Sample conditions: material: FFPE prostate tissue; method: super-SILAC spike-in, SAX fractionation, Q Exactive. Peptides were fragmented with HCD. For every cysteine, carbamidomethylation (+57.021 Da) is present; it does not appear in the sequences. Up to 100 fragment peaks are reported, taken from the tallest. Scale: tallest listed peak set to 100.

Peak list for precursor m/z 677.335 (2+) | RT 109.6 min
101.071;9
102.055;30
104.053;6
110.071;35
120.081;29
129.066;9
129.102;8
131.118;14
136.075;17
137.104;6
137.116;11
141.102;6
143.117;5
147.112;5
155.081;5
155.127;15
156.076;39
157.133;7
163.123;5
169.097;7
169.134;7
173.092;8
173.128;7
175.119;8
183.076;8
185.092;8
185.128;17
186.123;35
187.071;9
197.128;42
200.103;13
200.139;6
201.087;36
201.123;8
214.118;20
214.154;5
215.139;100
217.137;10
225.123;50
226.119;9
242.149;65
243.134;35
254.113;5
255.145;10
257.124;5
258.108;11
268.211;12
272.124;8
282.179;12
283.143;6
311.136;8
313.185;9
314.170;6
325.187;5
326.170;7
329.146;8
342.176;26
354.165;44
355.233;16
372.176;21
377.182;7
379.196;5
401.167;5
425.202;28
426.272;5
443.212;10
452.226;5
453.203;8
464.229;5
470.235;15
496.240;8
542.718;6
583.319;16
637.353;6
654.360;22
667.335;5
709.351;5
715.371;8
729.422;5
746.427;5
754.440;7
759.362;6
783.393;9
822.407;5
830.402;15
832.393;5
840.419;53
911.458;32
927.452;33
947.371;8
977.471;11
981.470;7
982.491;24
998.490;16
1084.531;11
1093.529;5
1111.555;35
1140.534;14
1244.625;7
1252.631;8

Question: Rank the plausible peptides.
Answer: EIEAAGEALQSVH [confident, 99%]

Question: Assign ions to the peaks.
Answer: 156.08: y1, 255.15: y2, 342.18: y3, 470.24: y4, 583.32: y5, 654.36: y6, 783.39: y7, 840.42: y8, 911.46: y9, 982.49: y10, 243.13: b2, 372.18: b3, 443.21: b4, 452.23: y4-H2O, 822.41: y8-H2O, 1093.53: y11-H2O, 225.12: b2-H2O, 354.17: b3-H2O, 425.20: b4-H2O, 496.24: b5-H2O, 102.06: a1, 215.14: a2, 129.07: internal-AG, 157.13: internal-AL-CO, 173.09: internal-EA-CO, 183.08: internal-EA-H2O, 185.13: internal-AL, 187.07: internal-GE, 200.10: internal-AAG, 201.09: internal-EA, 214.15: internal-LQ-CO, 242.15: internal-LQ, 254.11: internal-EAA-H2O, 258.11: internal-AGE, 272.12: internal-EAA, 313.19: internal-ALQ, 314.17: internal-IEA, 329.15: internal-EAAG, 101.07: imm Q, 110.07: imm H

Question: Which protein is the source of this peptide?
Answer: Spondin-2 (SPON2, Q9BUD6), residues 109 to 121.